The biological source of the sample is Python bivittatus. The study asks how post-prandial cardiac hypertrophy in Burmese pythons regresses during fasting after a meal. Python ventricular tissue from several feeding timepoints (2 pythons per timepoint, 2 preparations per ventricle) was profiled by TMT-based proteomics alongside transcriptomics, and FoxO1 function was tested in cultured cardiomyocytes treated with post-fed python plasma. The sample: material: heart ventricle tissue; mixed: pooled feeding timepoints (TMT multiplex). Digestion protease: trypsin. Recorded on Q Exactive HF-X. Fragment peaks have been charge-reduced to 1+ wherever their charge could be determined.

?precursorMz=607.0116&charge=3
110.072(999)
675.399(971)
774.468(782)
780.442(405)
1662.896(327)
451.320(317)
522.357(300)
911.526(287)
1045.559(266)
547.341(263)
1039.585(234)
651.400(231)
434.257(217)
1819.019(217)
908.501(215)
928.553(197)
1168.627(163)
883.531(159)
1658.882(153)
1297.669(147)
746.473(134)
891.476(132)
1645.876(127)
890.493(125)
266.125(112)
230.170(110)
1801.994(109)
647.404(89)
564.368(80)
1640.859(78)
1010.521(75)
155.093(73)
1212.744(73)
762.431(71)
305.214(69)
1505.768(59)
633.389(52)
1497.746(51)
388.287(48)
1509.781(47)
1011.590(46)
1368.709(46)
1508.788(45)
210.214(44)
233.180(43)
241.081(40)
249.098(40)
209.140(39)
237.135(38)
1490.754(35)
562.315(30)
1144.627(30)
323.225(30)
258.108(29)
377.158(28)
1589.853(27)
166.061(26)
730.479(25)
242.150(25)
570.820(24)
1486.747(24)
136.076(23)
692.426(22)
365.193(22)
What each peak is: 110.07 [H immonium] | 209.14 [internal VH-CO] | 237.14 [internal VH] | 242.15 [internal LQ] | 258.11 [internal QE] | 266.13 [internal HQ] | 305.21 [intact tag] | 365.19 [internal QVH] | 434.26 [b1] | 451.32 [y1] | 522.36 [y2] | 547.34 [b2] | 633.39 [y3-H2O] | 647.40 [a3] | 651.40 [y3] | 675.40 [b3] | 746.47 [a4] | 762.43 [y4-H2O] | 774.47 [b4] | 780.44 [y4] | 883.53 [a5] | 890.49 [y5-H2O] | 891.48 [y5-NH3] | 908.50 [y5] | 911.53 [b5] | 1011.59 [a6] | 1039.59 [b6] | 1045.56 [y6] | 1144.63 [y7] | 1168.63 [b7] | 1297.67 [b8] | 1368.71 [b9] | 1819.02 [precursor]
Possible peptides: {"(+304.21)-ELQVHQEEAK(+304.21)": "99%"}
Modifications: a TMTpro tag on the N-terminus and a TMTpro tag on K10
Molecular formula: C67[13C]14H133N17[15N]4O25
Calculated mass: 1818.0133 Da
Share of listed intensity explained: 77%
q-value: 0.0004